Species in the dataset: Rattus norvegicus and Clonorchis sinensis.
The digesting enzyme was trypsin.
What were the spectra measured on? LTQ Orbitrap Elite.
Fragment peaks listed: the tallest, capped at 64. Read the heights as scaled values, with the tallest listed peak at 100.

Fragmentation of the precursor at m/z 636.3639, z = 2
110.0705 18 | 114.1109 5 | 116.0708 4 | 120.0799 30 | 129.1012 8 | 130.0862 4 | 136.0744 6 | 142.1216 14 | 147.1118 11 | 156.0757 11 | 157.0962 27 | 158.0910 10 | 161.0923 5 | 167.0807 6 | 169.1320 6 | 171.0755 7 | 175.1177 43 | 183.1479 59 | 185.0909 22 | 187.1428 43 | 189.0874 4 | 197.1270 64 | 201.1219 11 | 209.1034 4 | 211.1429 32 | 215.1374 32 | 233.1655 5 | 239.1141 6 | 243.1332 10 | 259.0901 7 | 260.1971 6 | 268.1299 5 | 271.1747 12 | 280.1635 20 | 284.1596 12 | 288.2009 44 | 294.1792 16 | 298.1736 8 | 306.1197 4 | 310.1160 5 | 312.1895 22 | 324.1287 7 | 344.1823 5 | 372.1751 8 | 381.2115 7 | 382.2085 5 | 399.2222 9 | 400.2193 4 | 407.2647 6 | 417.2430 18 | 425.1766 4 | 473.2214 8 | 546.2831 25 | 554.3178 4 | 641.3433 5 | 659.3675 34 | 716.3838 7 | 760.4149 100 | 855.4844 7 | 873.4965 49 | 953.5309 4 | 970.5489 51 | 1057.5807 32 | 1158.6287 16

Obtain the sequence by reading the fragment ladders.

With m/z 636.3639 and charge 2+, the precursor has a neutral mass of 1270.713 Da.

y series, read from the C-terminus, beginning at water plus a proton (19.018):
y1 175.1177: +156.0999 = R
y2 288.2009: +113.0832 = L/I
y3 417.2430: +129.0421 = E
y4 546.2831: +129.0401 = E
y5 659.3675: +113.0844 = L/I
y6 760.4149: +101.0474 = T
y7 873.4965: +113.0816 = L/I
y8 970.5489: +97.0524 = P
y9 1057.5807: +87.0318 = S
y10 1158.6287: +101.0480 = T
From the last y ion to the whole peptide (MH+): 113.09 = L/I

b ladder, starting at 1.007 for a proton, read from the N-terminus:
b2 215.1374: +214.1301 = perhaps L/I + T (order unknown)
b4 399.2222: +184.0848 = perhaps P + S (order unknown)

Peptide matched to the spectrum: ITSPLTLEELR, computed mass 1270.713 Da. The ladders do not distinguish L from I.

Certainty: 99%
Ions assigned:
157.0962 internal SP-CO
158.0910 y1-NH3
161.0923 internal TS-CO
167.0807 internal SP-H2O
171.0755 internal TS-H2O
175.1177 y1
183.1479 internal PL-CO
185.0909 internal SP
187.1428 a2
189.0874 internal TS
197.1270 b2-H2O
211.1429 internal PL
215.1374 b2
243.1332 internal LE
259.0901 internal EE
271.1747 y2-NH3
280.1635 internal SPL-H2O
284.1596 b3-H2O
288.2009 y2
294.1792 internal PLT-H2O
298.1736 internal SPL
312.1895 internal PLT
372.1751 internal LEE
381.2115 b4-H2O
399.2222 b4
400.2193 y3-NH3
417.2430 y3
473.2214 internal TLEE
546.2831 y4
554.3178 internal PLTLE
659.3675 y5
760.4149 y6
873.4965 y7
953.5309 y8-NH3
970.5489 y8
1057.5807 y9
1158.6287 y10